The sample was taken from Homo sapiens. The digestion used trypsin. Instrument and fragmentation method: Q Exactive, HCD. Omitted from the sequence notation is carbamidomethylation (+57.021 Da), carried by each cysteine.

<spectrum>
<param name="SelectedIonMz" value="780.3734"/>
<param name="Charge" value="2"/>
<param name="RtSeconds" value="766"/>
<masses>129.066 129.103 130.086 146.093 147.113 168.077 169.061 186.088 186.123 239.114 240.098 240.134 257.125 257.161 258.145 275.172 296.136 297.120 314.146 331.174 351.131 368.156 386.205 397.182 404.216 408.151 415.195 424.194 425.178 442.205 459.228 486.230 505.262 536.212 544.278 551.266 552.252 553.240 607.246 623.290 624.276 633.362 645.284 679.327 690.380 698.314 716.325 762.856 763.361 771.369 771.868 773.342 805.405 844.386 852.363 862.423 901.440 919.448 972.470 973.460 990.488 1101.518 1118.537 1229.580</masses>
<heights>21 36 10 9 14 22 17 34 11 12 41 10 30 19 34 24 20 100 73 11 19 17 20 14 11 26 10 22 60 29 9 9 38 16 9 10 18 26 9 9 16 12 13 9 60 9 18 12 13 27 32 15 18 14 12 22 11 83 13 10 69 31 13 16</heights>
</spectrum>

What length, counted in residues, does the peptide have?
Residues: 15.

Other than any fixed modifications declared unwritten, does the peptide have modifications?
No modifications to list.

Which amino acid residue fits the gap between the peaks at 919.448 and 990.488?
The residue mass of alanine (A) is 71.037, which matches the gap of 71.040.

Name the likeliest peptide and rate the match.
QGQQQAGGDGKTEQK
Conf.: firm, 99%
Other contenders: n/a

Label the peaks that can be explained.
b3-NH3 297.120, y9 919.448, b3 314.146, y10 990.488, y6 690.380, b4-NH3 425.178, y4 505.262, y1-H2O 129.103, b2 186.088, y2-NH3 258.145, parent-NH3²⁺ 771.868, y11-NH3 1101.518, QQ internal 257.125, b4 442.205, parent-H2O²⁺ 771.369, b5-NH3 553.240, y2 275.172, y8 862.423, b2-H2O 168.077, b4-H2O 424.194, AG internal 129.066, y3-H2O 386.205, b3-H2O 296.136, y2-H2O 257.161, b5-H2O 552.252, y7 805.405, b2-NH3 169.061, b6-NH3 624.276, y12-NH3 1229.580, y1 147.113, y10-H2O 972.470, y11 1118.537, b9-H2O 852.363, y5 633.362, GK internal 186.123, y3 404.216, y9-H2O 901.440, y11-NH3²⁺ 551.266, y1-NH3 130.086, y10-NH3 973.460, b6-H2O 623.290, y13-NH3²⁺ 679.327

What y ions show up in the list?
y1, y2, y3, y4, y5, y6, y7, y8, y9, y10 and y11.

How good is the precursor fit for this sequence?
Calculated m/z 780.3741 implies an error of -0.8 ppm.